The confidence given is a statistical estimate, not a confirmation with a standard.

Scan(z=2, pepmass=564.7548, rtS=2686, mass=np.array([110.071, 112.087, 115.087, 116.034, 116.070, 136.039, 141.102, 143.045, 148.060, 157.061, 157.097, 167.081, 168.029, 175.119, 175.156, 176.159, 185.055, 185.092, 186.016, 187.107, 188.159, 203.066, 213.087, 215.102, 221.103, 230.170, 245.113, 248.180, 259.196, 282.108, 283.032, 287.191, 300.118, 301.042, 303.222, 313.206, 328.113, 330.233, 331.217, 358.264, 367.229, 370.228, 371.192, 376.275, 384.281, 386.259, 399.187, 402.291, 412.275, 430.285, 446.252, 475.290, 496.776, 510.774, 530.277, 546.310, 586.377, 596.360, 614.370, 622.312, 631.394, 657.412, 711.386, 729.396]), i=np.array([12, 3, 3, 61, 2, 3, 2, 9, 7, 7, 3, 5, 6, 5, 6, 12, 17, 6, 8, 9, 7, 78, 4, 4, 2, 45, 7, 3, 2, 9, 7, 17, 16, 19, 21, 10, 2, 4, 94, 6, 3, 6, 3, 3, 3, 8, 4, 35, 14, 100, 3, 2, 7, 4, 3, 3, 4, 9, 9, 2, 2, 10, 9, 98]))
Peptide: (+229.16)-TVPSDVDS(+79.97)
Confidence: near certain, 99%
Other candidates: none
Chemical formula: C41[13C]4H75N9[15N]O21P
Monoisotopic mass: 1127.4950 Da
Error: +0.0 ppm
Source protein: Receptor expression-enhancing protein 4 (REEP4, Q9H6H4)
Taxon: Homo sapiens
Observed mass: 1127.495 Da
Order taken from the database: P3-S4
Fragment assignments:
PS-CO internal	157.097
PS-H2O internal	167.081
PS internal	185.092
y1	186.016
DV-CO internal	187.107
y2-H3PO4	203.066
DV internal	215.102
intact tag	230.170
PSD-H2O internal	282.108
y2-H2O	283.032
PSD internal	300.118
y2	301.042
a1	303.222
b1	331.217
VPSD internal	399.187
a2	402.291
b2-H2O	412.275
b2	430.285
a4	586.377
b4-H2O	596.360
b4	614.370
b5-H2O	711.386
b5	729.396

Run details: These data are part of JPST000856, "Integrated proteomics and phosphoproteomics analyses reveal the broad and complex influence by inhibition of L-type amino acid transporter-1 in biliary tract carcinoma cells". Sample origin: Homo sapiens. Experimental condition: strain: KKU-100; material: biliary tract cancer cells; extract: IMAC phosphopeptide enrichment. Proteins were digested with trypsin. For these measurements the instrument was Q Exactive.